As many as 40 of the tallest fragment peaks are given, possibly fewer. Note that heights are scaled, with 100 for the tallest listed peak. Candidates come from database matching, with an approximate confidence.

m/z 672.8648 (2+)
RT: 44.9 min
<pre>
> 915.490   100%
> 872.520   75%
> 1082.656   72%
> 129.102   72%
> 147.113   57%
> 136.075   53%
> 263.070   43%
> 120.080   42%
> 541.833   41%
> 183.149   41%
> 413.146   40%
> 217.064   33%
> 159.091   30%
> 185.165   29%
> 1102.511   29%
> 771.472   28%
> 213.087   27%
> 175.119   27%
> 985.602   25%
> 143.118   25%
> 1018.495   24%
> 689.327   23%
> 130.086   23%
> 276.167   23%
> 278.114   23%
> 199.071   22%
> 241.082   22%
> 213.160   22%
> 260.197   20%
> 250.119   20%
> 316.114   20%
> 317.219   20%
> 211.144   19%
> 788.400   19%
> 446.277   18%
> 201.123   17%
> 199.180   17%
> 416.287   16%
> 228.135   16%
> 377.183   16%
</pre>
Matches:
- M[Oxidation]DPLTNLQVAVK	very high, 99%
Modified residues: oxidation on M1 | Chemical formula: C58H101N15O19S | Theoretical neutral mass: 1343.7119 Da | Error: +2.3 ppm | Intensity explained: 38% | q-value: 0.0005 | Order taken from the database: M1-D2, N6-Q8, A10-V11
Matched peaks:
m/z 129.102: y1-H2O
m/z 130.086: y1-NH3
m/z 147.113: y1
m/z 199.071: b2-CH4SO
m/z 263.070: b2
m/z 317.219: y3
m/z 416.287: y4
m/z 541.833: y10++
m/z 771.472: y7
m/z 872.520: y8
m/z 985.602: y9
m/z 1082.656: y10

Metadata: Digestion protease: trypsin. Instrument for these spectra: Orbitrap Fusion Lumos.